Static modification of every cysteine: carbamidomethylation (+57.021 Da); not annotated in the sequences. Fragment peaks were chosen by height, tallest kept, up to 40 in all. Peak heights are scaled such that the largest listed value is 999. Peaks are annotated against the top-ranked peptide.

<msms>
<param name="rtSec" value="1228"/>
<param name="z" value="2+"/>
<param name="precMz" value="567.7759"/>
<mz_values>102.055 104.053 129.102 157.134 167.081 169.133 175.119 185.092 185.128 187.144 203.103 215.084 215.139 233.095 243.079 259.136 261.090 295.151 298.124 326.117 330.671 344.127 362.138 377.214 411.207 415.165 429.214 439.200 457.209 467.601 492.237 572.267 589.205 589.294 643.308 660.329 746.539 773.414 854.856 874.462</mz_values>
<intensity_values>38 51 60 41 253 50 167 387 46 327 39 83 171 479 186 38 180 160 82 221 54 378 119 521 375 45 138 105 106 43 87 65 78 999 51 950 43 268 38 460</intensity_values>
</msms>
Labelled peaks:
m/z 175.119: y1 +R
m/z 377.214: y3 +TT
m/z 492.237: y4 +D
m/z 589.294: y5 +P
m/z 295.151: y5++
m/z 660.329: y6 +A
m/z 330.671: y6++
m/z 773.414: y7 +I
m/z 874.462: y8 +T
m/z 261.090: b2 +EM
m/z 362.138: b3 +T
m/z 643.308: b6 +IAP
m/z 572.267: y5-NH3
m/z 243.079: b2-H2O
m/z 344.127: b3-H2O
m/z 457.209: b4-H2O
m/z 102.055: a1
m/z 233.095: a2
m/z 157.134: IA-CO internal
m/z 185.092: TT-H2O internal
m/z 185.128: IA internal
m/z 187.144: TI-CO internal
m/z 203.103: TT internal
m/z 215.139: TI internal
m/z 104.053: imm M
Putative peptide: EMTIAPDTTR [secure, 99%]
Modifications: none | Monoisotopic mass: 1133.5387 Da | Mass error: -1.3 ppm | Share of listed intensity explained: 79% | Backbone bonds with an ion: 7 of 9 | Precursor neutral mass: 1133.537 Da

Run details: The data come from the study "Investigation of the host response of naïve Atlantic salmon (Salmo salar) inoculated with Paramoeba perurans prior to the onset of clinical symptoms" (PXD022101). The sample is from Salmo salar. Experimental condition: material: blood serum. The digest was prepared with trypsin. Acquisition details: instrument Q Exactive, fragmentation HCD.